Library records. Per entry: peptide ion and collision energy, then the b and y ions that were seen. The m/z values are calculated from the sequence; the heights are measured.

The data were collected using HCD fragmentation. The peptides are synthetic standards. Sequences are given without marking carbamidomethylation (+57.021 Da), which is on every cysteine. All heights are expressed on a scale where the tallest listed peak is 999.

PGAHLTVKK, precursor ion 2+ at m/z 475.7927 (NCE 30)
147.113	999 "y1"
676.378	400 "b7"
577.309	370 "b6"
853.525	370 "y8"
363.178	360 "b4"
427.266	350 "y8++"
275.208	310 "y2"
226.119	240 "b3"
804.473	240 "b8"
155.081	230 "b2"
588.408	230 "y5"
402.740	220 "b8++"
725.467	210 "y6"
398.756	180 "y7++"
363.237	140 "y6++"
796.504	90 "y7"
374.276	80 "y3"
289.158	50 "b6++"

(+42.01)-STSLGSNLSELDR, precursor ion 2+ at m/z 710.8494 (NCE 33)
990.485	999 "y9"
619.305	230 "y5"
933.464	210 "y8"
175.119	200 "y1"
318.130	170 "b3"
1103.569	150 "y10"
846.432	130 "y7"
732.389	120 "y6"
403.230	110 "y3"
532.273	80 "y4"
290.146	70 "y2"
488.235	60 "b5"
431.214	50 "b4"
802.394	40 "b8"
1190.601	40 "y11"
231.098	20 "b2"
575.267	10 "b6"

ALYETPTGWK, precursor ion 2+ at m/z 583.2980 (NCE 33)
981.468	999 "y8"
588.314	969 "y5"
689.362	829 "y6"
818.404	609 "y7"
185.128	350 "b2"
390.214	190 "y3"
333.192	110 "y2"
491.261	100 "y4"
147.113	90 "y1"
348.192	50 "b3"
1094.552	30 "y9"
294.661	20 "y5++"
477.234	20 "b4"

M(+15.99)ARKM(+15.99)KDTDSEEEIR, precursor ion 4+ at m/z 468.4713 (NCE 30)
546.288	999 "y4"
417.246	729 "y3"
288.203	589 "y2"
175.119	370 "y1"
598.774	330 "b10++"
663.295	280 "b11++"
555.258	220 "b9++"
675.331	160 "y5"
727.816	80 "b12++"
370.507	70 "b9+++"
399.518	70 "b10+++"
442.532	70 "b11+++"
762.363	70 "y6"
497.744	50 "b8++"
209.126	30 "y3++"

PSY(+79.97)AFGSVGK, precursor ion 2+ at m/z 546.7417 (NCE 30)
204.134	999 "y2"
995.423	739 "y9"
499.159	410 "b4"
428.122	320 "b3"
908.391	320 "y8"
447.256	290 "y5"
147.113	280 "y1"
594.325	270 "y6"
665.362	250 "y7"
185.092	230 "b2"
303.203	210 "y3"
646.227	200 "b5"
790.281	150 "b7"
390.235	120 "y4"
498.215	110 "y9++"
703.249	100 "b6"
889.349	30 "b8"
946.371	30 "b9"

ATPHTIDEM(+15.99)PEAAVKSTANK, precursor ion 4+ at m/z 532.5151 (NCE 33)
558.306	999 "y11++"
520.273	270 "y5"
889.510	260 "y9"
173.092	250 "b2"
648.367	200 "y6"
818.473	150 "y8"
865.405	140 "b8"
1115.605	140 "y11"
747.436	130 "y7"
372.540	120 "y11+++"
445.259	120 "y9++"
147.113	100 "y1"
652.323	90 "y18+++"
261.156	80 "y2"
509.780	80 "y10++"
631.824	80 "y12++"
433.241	70 "y4"
619.972	70 "y17+++"
736.362	70 "b7"
1018.553	70 "y10"
860.925	60 "y16++"
332.193	50 "y3"
753.859	50 "y14++"
324.687	30 "y6++"
409.740	30 "y8++"
508.251	30 "b5"
621.336	30 "b6"
696.345	30 "y13++"
810.401	30 "y15++"
1012.440	20 "b9"

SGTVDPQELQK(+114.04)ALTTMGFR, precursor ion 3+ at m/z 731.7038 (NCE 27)
867.454	999 "y14++"
712.345	579 "y6"
924.967	480 "y15++"
825.429	330 "y7"
896.466	300 "y8"
611.297	270 "y5"
246.108	230 "b3"
460.204	190 "b5"
974.501	150 "y16++"
379.209	130 "y3"
569.805	130 "y9++"
510.249	110 "y4"
1138.604	90 "y9"
690.377	70 "y11++"
175.119	60 "y1"
345.177	60 "b4"
633.835	50 "y10++"
814.358	50 "b8"
927.442	50 "b9"
1055.500	50 "b10"
649.323	40 "b11++"
685.315	40 "b7"
1266.662	40 "y10"
145.061	30 "b2"
684.841	30 "b12++"
754.898	30 "y12++"
818.927	30 "y13++"
1025.025	30 "y17++"
741.383	20 "b13++"
1379.746	20 "y11"

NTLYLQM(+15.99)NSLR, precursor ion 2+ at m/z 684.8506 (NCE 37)
216.098	999 "b2"
329.182	500 "b3"
764.372	400 "y6"
877.456	400 "y7"
175.119	328 "y1"
1040.519	328 "y8"
489.278	243 "y4"
636.313	228 "y5"
375.235	114 "y3"
288.203	100 "y2"
1153.603	71 "y9"
492.245	57 "b4"
382.690	29 "y6++"
439.232	29 "y7++"

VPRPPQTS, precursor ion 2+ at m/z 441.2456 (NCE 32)
782.416	999 "y7"
675.394	669 "b6"
529.262	430 "y5"
207.098	420 "y2"
685.363	260 "y6"
353.230	190 "b3"
391.711	190 "y7++"
106.050	160 "y1"
338.200	160 "b6++"
225.645	70 "b4++"
450.282	60 "b4"
197.128	50 "b2"
776.441	50 "b7"
388.724	40 "b7++"
274.171	20 "b5++"
432.209	20 "y4"
547.335	10 "b5"

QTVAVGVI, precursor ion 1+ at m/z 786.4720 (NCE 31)
400.219	999 "b4"
329.182	649 "b3"
230.114	599 "b2"
556.309	350 "b6"
499.287	150 "b5"
655.377	100 "b7"
288.192	90 "y3"

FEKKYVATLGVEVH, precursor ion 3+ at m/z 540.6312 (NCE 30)
156.077	999 "y1"
653.362	509 "y6"
754.409	390 "y7"
255.145	380 "y2"
277.118	270 "b2"
484.266	240 "b8++"
483.256	230 "y4"
672.388	230 "y12++"
866.477	220 "b7"
384.188	170 "y3"
683.374	170 "b12++"
825.446	170 "y8"
795.440	160 "b6"
696.372	150 "b5"
967.525	150 "b8"
736.909	140 "y13++"
433.742	130 "b7++"
569.319	110 "b10++"
608.340	80 "y11++"

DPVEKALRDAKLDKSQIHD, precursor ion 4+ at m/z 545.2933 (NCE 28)
623.006	999 "y16+++"
656.029	999 "y17+++"
134.045	428 "y1"
579.992	428 "y15+++"
213.087	285 "b2"
271.104	285 "y2"
527.298	285 "b14+++"
599.278	285 "y5"
688.380	285 "y18+++"
512.775	143 "b9++"
537.293	143 "y14+++"
682.376	143 "b18+++"

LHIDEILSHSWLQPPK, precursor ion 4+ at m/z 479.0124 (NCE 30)
341.218	999 "y3"
608.304	666 "b5"
596.827	515 "y10++"
251.150	454 "b2"
479.261	394 "b4"
244.166	363 "y2"
496.769	242 "y8++"
540.285	242 "y9++"
573.301	182 "b10++"
855.472	182 "y7"
364.234	151 "b3"
147.113	121 "y1"
721.388	121 "b6"
768.440	91 "y6"
171.113	61 "y3++"
529.785	61 "b9++"
582.361	61 "y5"
653.369	61 "y11++"
666.341	61 "b11++"

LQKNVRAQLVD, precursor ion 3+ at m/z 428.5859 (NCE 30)
469.780	999 "b8++"
526.322	639 "b9++"
134.045	509 "y1"
242.150	360 "b2"
810.494	260 "b7"
938.553	100 "b8"
405.751	90 "b7++"
233.113	80 "y2"
701.394	50 "y6"
575.856	40 "b10++"
1051.637	30 "b9"
370.232	20 "b6++"
484.288	20 "b4"
739.457	10 "b6"